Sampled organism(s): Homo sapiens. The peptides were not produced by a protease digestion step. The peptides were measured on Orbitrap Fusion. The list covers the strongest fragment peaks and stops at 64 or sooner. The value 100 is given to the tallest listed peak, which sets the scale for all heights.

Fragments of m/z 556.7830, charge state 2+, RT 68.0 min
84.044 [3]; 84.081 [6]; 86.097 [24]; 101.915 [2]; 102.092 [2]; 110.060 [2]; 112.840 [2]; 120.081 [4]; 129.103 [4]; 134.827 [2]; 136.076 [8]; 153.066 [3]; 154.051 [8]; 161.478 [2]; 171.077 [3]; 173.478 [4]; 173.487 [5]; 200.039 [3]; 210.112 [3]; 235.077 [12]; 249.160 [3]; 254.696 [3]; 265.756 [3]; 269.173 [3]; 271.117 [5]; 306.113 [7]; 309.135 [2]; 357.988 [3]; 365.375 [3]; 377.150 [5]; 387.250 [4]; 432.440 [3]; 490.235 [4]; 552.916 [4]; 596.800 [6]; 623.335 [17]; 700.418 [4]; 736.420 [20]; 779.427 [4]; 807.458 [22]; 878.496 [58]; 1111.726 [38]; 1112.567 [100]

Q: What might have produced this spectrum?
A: SM(ox)AALYWRV
Match confidence: 99%

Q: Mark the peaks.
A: 623.34 y4; 736.42 y5; 807.46 y6; 878.50 y7; 235.08 b2; 306.11 b3; 377.15 b4; 490.24 b5; 171.08 b2-CH4SO; 1112.57 precursor; 86.10 immonium L/I; 136.08 immonium Y

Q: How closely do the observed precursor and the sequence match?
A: The theoretical m/z is 556.7815, which gives an error of +2.7 ppm.

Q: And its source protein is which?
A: Tetratricopeptide repeat protein 17 (TTC17, Q96AE7), residues 1019 to 1027.